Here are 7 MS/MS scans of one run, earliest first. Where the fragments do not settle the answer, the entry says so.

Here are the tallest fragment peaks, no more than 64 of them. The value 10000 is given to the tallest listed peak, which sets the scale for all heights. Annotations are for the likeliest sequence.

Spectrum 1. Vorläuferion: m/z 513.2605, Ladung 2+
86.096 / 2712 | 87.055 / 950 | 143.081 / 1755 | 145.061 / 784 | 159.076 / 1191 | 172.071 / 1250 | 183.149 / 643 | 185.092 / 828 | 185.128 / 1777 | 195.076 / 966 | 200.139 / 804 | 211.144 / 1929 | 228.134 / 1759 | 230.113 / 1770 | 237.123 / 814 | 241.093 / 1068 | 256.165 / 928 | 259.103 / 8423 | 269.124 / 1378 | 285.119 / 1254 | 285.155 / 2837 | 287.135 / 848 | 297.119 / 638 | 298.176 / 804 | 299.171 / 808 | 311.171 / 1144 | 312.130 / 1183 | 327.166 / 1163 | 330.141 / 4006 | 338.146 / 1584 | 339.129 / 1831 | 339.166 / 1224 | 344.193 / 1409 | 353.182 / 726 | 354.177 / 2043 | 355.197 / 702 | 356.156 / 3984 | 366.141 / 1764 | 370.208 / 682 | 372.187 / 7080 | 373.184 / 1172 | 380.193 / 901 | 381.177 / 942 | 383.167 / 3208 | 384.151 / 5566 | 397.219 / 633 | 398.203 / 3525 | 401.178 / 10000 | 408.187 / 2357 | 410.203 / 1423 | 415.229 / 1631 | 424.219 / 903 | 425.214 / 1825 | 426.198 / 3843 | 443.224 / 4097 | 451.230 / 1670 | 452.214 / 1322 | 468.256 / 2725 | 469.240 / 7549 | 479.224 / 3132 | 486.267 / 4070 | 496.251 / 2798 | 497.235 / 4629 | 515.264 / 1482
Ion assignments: 86.10: imm. L/I
Proposed sequence: IDSYGEITK
Probability: 0.60

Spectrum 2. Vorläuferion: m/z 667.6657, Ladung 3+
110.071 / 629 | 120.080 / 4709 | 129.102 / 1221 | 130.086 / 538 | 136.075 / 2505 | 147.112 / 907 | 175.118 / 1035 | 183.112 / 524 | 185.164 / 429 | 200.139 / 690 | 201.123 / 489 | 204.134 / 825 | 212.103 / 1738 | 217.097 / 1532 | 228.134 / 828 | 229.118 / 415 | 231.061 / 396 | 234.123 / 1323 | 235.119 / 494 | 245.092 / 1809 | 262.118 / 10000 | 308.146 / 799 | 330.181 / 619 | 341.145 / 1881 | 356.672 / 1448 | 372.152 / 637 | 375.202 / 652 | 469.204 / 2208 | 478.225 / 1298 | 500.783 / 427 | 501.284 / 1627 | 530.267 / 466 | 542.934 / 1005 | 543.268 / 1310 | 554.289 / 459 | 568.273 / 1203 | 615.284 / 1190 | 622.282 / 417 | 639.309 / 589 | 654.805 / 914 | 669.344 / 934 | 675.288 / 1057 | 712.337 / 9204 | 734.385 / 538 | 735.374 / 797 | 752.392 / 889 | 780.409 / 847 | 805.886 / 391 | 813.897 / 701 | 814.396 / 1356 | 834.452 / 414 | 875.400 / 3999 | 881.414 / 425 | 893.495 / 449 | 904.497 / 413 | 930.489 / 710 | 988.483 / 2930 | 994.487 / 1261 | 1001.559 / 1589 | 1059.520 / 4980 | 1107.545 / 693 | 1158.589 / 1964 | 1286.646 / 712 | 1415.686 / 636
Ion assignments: 175.12: y1 | 478.23: y4 | 615.28: y5 | 308.15: y5++ | 712.34: y6 | 356.67: y6++ | 875.40: y7 | 988.48: y8 | 1059.52: y9 | 530.27: y9++ | 1158.59: y10 | 1286.65: y11 | 1415.69: y12 | 813.90: y14++ | 542.93: y14+++ | 262.12: b2 | 375.20: b3 | 245.09: b2-NH3 | 234.12: a2 | 200.14: NL-CO internal | 212.10: PN internal | 228.13: NL internal | 235.12: PH internal | 341.15: PNE internal | 372.15: NEQ internal | 469.20: PNEQ internal | 568.27: PNEQV internal | 639.31: PNEQVA internal | 110.07: imm. H | 120.08: imm. F | 136.08: imm. Y | 543.27: y14+++ M+1 | 814.40: y14++ M+1
Proposed sequence: FNLPNEQVALYPHSSER
Probability: 0.99

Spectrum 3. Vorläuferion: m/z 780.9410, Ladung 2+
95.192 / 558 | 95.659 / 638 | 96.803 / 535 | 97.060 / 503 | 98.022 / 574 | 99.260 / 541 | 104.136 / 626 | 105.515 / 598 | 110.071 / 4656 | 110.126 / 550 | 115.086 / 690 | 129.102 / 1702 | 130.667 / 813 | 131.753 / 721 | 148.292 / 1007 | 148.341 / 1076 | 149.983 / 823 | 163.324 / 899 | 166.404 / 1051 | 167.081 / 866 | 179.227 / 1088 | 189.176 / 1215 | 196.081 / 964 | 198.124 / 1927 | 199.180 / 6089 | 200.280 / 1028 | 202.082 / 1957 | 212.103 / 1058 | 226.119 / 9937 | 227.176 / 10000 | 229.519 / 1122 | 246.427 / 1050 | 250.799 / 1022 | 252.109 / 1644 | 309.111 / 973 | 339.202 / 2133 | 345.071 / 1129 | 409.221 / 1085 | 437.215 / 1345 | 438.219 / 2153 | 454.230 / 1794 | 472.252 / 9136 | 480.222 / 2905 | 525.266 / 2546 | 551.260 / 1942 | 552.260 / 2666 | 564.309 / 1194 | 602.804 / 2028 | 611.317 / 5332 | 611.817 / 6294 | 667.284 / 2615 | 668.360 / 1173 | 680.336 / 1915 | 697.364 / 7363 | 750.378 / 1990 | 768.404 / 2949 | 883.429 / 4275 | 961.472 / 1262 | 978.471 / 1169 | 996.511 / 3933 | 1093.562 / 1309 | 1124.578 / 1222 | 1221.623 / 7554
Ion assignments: 472.25: y4 | 697.36: y6 | 768.40: y7 | 883.43: y8 | 996.51: y9 | 1124.58: y10 | 1221.62: y11 | 611.32: y11++ | 227.18: b2 | 129.10: y1-H2O | 680.34: y6-NH3 | 602.80: y11-NH3++ | 199.18: a2 | 198.12: PQ-CO internal | 212.10: PN internal | 226.12: PQ internal | 339.20: IPQ internal | 437.22: PQPN internal | 454.23: PQID internal | 525.27: PQIDA internal | 551.26: PQPNN internal | 611.82: y11++ M+1
Proposed sequence: ILIPQIDAPQPNNK
Probability: 0.99

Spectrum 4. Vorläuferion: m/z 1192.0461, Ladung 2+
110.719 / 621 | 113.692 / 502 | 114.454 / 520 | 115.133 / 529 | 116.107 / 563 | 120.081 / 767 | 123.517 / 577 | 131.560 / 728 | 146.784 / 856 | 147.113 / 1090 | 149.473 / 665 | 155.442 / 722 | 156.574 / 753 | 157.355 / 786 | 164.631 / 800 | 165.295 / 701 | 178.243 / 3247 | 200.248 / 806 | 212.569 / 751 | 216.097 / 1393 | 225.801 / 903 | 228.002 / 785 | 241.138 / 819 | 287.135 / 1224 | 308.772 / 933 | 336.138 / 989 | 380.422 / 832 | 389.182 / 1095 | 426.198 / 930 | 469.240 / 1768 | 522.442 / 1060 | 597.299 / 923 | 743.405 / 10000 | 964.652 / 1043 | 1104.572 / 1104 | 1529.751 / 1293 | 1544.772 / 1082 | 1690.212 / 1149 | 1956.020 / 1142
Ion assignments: 147.11: y1 | 743.41: y7 | 1104.57: y10 | 1529.75: y14 | 216.10: b3 | 426.20: PQEA internal | 469.24: PTGNV internal | 597.30: PTGNVQ internal | 120.08: imm. F
Proposed sequence: SGATFENM[+15.9949]PQEADFVPTGNVQK
Probability: 0.60

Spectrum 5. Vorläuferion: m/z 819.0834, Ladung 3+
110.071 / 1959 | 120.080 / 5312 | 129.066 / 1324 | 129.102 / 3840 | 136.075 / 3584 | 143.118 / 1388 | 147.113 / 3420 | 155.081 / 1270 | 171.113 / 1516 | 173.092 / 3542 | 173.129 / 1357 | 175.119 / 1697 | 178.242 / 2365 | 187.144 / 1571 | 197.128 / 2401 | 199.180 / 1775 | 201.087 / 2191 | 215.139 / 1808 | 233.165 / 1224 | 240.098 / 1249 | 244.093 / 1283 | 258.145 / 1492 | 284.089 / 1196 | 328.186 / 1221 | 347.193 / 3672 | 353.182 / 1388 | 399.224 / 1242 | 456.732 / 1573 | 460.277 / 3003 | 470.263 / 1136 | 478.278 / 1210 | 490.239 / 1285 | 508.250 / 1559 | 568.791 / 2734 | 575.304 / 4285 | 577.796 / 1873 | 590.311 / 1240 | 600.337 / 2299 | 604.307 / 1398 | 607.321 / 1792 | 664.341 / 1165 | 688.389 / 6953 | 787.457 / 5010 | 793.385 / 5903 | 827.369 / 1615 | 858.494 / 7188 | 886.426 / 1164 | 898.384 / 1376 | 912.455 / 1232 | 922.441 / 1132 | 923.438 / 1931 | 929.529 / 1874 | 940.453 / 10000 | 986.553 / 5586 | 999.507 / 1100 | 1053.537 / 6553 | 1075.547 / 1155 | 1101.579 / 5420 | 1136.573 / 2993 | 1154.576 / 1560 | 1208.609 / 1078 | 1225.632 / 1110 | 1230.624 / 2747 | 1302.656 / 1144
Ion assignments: 147.11: y1 | 347.19: y3 | 460.28: y4 | 575.30: y5 | 688.39: y6 | 787.46: y7 | 858.49: y8 | 929.53: y9 | 986.55: y10 | 1101.58: y11 | 1230.62: y12 | 478.28: b4 | 607.32: b5 | 664.34: b6 | 793.39: b7 | 940.45: b8 | 1053.54: b9 | 1154.58: b10 | 577.80: b10++ | 1225.63: b11 | 129.10: y1-H2O | 258.15: y2-H2O | 922.44: b8-H2O | 1136.57: b10-H2O | 568.79: b10-H2O++ | 604.31: b11-H2O++ | 199.18: a2 | 912.46: a8 | 129.07: GA internal | 143.12: AV-CO internal | 155.08: TA-H2O internal | 171.11: AV internal | 173.09: TA internal | 187.14: LT-CO internal | 197.13: LT-H2O internal | 201.09: AE internal | 215.14: LT internal | 244.09: DGA internal | 328.19: VLD internal | 399.22: AVLD internal | 110.07: imm. H | 120.08: imm. F
Proposed sequence: LLNHEGEFLTAEDGAAVLDIAEK
Probability: 0.99

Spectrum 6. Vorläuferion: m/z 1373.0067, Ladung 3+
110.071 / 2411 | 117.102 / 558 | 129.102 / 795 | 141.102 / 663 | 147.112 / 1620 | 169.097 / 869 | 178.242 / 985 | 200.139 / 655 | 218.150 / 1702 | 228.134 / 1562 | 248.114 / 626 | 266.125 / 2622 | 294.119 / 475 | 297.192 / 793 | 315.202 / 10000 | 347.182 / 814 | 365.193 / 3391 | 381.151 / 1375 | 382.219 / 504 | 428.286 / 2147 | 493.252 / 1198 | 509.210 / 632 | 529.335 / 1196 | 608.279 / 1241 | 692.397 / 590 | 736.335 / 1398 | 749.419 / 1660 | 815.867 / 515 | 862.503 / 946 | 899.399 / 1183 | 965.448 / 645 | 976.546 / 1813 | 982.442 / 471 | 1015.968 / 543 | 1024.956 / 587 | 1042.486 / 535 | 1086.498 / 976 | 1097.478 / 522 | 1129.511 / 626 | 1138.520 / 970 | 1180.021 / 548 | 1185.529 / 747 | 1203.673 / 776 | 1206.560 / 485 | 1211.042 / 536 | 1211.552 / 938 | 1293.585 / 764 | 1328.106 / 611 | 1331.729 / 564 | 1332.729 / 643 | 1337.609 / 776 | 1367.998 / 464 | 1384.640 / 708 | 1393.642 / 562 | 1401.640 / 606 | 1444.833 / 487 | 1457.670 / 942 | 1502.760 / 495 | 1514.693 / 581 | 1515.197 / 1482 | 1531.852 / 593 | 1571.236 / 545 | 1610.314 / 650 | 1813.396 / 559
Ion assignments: 147.11: y1 | 218.15: y2 | 315.20: y3 | 428.29: y4 | 529.34: y5 | 692.40: y6 | 749.42: y7 | 862.50: y8 | 976.55: y9 | 1203.67: y11 | 1331.73: y12 | 1531.85: y14 | 228.13: b2 | 365.19: b3 | 493.25: b4 | 608.28: b5 | 736.34: b6 | 899.40: b7 | 1185.53: b10 | 815.87: b14++ | 965.45: b16++ | 1015.97: b17++ | 1138.52: b20++ | 1293.59: b22++ | 1393.64: b24++ | 1457.67: b25++ | 1514.69: b26++ | 1571.24: b27++ | 129.10: y1-H2O | 297.19: y3-H2O | 347.18: b3-H2O | 982.44: b8-H2O | 1086.50: b19-NH3++ | 1129.51: b20-H2O++ | 1211.04: b21-H2O++ | 1328.11: b23-H2O++ | 1384.64: b24-H2O++ | 200.14: a2 | 141.10: PA-CO internal | 169.10: PA internal | 266.13: QH internal | 381.15: HQD internal | 509.21: QHQD internal | 110.07: imm. H | 1211.55: b21-H2O++ M+1 | 1332.73: y12 M+1 | 1515.20: b26++ M+1
Proposed sequence: VQHQDQYTNASSDRWLTSASYFSLQNINLGYTLPAK
Probability: 0.99

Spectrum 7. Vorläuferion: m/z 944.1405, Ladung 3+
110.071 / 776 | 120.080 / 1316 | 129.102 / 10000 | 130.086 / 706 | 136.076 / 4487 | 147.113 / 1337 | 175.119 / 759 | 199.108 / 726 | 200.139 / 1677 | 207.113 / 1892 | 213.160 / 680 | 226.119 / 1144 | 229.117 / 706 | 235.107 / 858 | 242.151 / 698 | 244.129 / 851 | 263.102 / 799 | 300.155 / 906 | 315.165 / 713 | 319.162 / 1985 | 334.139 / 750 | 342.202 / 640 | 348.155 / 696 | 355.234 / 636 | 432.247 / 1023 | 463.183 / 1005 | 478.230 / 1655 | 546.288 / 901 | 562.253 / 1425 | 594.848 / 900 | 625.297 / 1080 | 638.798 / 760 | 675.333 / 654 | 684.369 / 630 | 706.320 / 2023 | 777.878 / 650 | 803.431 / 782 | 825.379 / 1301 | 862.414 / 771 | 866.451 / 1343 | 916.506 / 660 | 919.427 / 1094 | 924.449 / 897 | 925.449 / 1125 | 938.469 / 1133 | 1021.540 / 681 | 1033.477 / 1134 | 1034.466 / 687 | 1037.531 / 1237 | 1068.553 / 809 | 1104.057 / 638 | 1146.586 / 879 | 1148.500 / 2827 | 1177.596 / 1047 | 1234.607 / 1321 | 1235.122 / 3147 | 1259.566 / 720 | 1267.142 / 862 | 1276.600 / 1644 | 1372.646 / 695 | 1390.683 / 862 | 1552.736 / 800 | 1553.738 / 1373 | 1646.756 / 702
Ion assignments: 147.11: y1 | 319.16: y3 | 432.25: y4 | 546.29: y5 | 706.32: y6 | 862.41: y8 | 919.43: y9 | 1033.48: y10 | 1148.50: y11 | 1276.60: y12 | 638.80: y12++ | 1552.74: y14 | 1234.61: y22++ | 235.11: b2 | 478.23: b4 | 625.30: b5 | 825.38: b7 | 924.45: b8 | 1037.53: b9 | 129.10: y1-H2O | 130.09: y1-NH3 | 244.13: y2-H2O | 1259.57: y12-NH3 | 1372.65: y13-NH3 | 207.11: a2 | 938.47: p-NH3+++ | 200.14: AK internal | 213.16: VL internal | 229.12: EV internal | 242.15: LQ internal | 263.10: DF internal | 300.16: AEV internal | 315.17: AKD internal | 334.14: DFA internal | 342.20: EVL internal | 348.16: FAE internal | 355.23: LLQ internal | 463.18: DFAE internal | 120.08: imm. F | 136.08: imm. Y | 1553.74: y14 M+1
Proposed sequence: YAKDFAEVLLQYLKDNGGVC[+57.0215]NLGDK
Probability: 0.99

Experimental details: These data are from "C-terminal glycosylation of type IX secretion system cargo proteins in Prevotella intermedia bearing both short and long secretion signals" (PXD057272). Sample source (organism): Prevotella intermedia ATCC 25611 = DSM 20706. The sample: strain: ATCC 25611; medium: brain-heart infusion and tryptic soy broth with hemin, vitamin K and cysteine; time: 24 h growth. Proteins were subjected to digestion with trypsin. The spectra were recorded on Orbitrap Fusion Lumos.